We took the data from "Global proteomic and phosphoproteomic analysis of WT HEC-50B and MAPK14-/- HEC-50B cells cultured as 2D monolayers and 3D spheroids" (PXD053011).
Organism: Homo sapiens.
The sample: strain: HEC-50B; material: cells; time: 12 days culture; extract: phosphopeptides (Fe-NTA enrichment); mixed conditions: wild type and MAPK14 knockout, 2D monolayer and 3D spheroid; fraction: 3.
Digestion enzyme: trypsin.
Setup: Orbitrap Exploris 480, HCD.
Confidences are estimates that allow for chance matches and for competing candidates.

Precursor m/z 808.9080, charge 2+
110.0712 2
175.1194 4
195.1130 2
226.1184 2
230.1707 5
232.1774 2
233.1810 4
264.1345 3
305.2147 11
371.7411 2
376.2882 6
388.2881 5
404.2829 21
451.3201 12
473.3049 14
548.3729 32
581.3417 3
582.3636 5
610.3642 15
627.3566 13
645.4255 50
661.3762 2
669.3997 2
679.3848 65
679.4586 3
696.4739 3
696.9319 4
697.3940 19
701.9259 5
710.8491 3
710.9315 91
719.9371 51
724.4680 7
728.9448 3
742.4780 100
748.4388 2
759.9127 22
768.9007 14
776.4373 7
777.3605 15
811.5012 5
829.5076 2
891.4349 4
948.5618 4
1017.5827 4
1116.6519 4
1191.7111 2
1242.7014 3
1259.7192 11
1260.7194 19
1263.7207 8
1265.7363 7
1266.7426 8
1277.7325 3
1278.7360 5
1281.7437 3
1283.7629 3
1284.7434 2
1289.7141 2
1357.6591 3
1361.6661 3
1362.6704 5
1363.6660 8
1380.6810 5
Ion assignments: 451.3201 [y(1)]; 548.3729 [y(2)]; 645.4255 [y(3)]; 742.4780 [y(4)]; 371.7411 [y(4)++]; 404.2829 [b(1)]; 724.4680 [y(4)-H2O]; 811.5012 [y(5)-H3PO4]; 948.5618 [y(6)-H3PO4]; 473.3049 [b(2)-H3PO4]; 610.3642 [b(3)-H3PO4]; 777.3605 [b(4)-H3PO4]; 376.2882 [a(1)]; 759.9127 [precursor-H3PO4++]; 110.0712 [imm(H)]; 305.2147 [cleaved tag]
Putative IDs:
1. (tmtpro)-VS(ph)HS(ph)PPPK(tmtpro) (high)
Modifications: a TMTpro tag on the N-terminus, phosphorylation on S2, phosphorylation on S4 and a TMTpro tag on K8
Precursor mass error: -0.4 ppm
Explained intensity: 42%
Protein: Serine/arginine repetitive matrix protein 1 (SRRM1, Q8IYB3)
Precursor neutral mass: 1615.801 Da